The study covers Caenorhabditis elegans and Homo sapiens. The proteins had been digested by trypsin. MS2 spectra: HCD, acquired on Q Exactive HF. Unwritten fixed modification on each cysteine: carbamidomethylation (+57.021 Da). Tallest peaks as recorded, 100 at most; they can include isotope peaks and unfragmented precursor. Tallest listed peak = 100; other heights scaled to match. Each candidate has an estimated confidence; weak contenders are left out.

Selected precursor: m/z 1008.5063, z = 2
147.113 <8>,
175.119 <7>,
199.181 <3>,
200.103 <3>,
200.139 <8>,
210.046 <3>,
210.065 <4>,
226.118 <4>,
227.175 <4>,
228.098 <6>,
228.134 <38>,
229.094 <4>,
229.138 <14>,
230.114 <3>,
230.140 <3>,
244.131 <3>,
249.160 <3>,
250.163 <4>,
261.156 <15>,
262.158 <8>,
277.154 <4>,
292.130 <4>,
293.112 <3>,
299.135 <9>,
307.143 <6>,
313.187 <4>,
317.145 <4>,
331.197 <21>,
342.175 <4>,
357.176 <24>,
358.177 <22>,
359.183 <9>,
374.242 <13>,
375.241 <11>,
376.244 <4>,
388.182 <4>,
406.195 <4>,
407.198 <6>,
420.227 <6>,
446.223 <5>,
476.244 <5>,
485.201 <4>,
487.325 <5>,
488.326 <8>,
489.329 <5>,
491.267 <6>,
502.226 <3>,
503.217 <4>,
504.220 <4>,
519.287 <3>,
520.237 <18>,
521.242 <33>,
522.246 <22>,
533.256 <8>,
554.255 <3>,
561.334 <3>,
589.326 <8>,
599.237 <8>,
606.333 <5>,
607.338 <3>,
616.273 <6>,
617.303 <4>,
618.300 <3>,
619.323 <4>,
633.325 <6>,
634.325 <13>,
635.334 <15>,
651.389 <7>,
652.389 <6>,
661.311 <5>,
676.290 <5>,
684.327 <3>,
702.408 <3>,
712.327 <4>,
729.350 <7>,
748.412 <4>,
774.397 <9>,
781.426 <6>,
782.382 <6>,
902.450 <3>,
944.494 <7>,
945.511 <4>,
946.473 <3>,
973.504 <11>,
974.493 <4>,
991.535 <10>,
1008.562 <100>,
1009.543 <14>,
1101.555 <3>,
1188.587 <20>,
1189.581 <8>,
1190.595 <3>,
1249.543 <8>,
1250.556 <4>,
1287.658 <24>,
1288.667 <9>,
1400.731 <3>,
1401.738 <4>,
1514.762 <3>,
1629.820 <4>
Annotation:
147.113 y1
331.197 y3
446.223 y4
533.256 y5
661.311 y6
774.397 y7
902.450 y8
973.504 y9
1101.555 y10
1188.587 y11
1287.658 y12
1400.731 y13
1514.762 y14
317.145 b4
388.182 b5
502.226 b6
616.273 b7
729.350 b8
313.187 y3-18
635.334 y12-18^2
228.098 b3-18
299.135 b4-18
485.201 b6-17
599.237 b7-17
712.327 b8-17
230.114 internal-SAA
342.175 internal-NNI
1189.581 y11 isotope
1190.595 y11 2nd isotope
1288.667 y12 isotope
1401.738 y13 isotope
Ranked matches:
1. ASSAANNIVSQAQLQSDPSK, probability 0.99
Modified residues: none | Calculated monoisotopic mass: 2014.9920 Da | Mass error: +3.0 ppm | Bond coverage: 15 of 19 | Protein's organism: Caenorhabditis elegans | Termini: one end was not made by the enzyme